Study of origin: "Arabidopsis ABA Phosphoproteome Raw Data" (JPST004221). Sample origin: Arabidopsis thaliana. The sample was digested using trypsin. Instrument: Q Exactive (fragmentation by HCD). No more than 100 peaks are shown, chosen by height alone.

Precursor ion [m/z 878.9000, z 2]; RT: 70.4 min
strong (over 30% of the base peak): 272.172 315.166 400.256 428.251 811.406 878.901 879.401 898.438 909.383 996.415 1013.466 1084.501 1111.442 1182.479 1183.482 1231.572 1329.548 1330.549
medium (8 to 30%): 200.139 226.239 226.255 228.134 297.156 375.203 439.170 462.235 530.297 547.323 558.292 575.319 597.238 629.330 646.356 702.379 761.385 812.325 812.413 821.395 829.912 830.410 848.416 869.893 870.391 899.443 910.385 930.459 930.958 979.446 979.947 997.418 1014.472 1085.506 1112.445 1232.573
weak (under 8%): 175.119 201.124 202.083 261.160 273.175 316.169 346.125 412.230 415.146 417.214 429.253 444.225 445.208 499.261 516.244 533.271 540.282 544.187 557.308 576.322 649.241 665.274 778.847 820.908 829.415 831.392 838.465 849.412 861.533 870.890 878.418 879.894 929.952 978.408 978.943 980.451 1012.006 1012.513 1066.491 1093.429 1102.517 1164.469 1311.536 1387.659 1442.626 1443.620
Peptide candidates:
#1 LSNLFADSPSQSAS[+79.9663]PR | confident, 99%
Modified residues: phosphorylation on S14; Error: +1.5 ppm; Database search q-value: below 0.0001; Measured neutral mass: 1755.785 Da
Matched peaks: 175.119 = y_1, 200.139 = internal NL-CO, 201.124 = b_2, 202.083 = internal SN, 228.134 = internal NL, 261.160 = internal LF, 272.172 = y_2, 273.175 = y_2 isotope, 297.156 = b_3-H2O, 315.166 = b_3, 316.169 = b_3 isotope, 375.203 = internal NLF, 400.256 = a_4, 412.230 = y_4-H3PO4, 428.251 = b_4, 429.253 = b_4 isotope, 439.170 = y_3, 462.235 = internal SNLF, 499.261 = y_5-H3PO4, 547.323 = a_5, 557.308 = b_5-H2O, 558.292 = b_5-NH3, 575.319 = b_5, 576.322 = b_5 isotope, 597.238 = y_5, 629.330 = b_6-NH3, 646.356 = b_6, 665.274 = y_12++, 761.385 = b_7, 778.847 = y_14++, 811.406 = y_8-H3PO4, 812.325 = y_7, 812.413 = y_8-H3PO4 isotope, 829.912 = precursor-H3PO4++, 830.410 = b_8-H2O, 831.392 = b_8-NH3, 848.416 = b_8, 849.412 = b_8 isotope, 869.893 = precursor-H2O++, 870.391 = precursor-NH3++, 870.890 = precursor-NH3++ isotope, 878.901 = precursor++, 879.401 = precursor++ isotope, 898.438 = y_9-H3PO4, 899.443 = y_9-H3PO4 isotope, 909.383 = y_8, 910.385 = y_8 isotope, 978.408 = y_9-H2O, 996.415 = y_9, 997.418 = y_9 isotope, 1013.466 = y_10-H3PO4, 1014.472 = y_10-H3PO4 isotope, 1084.501 = y_11-H3PO4, 1085.506 = y_11-H3PO4 isotope, 1093.429 = y_10-H2O, 1111.442 = y_10, 1112.445 = y_10 isotope, 1164.469 = y_11-H2O, 1182.479 = y_11, 1183.482 = y_11 isotope, 1231.572 = y_12-H3PO4, 1232.573 = y_12-H3PO4 isotope, 1311.536 = y_12-H2O, 1329.548 = y_12, 1330.549 = y_12 isotope, 1387.659 = b_14-H3PO4, 1442.626 = y_13, 1443.620 = y_13 isotope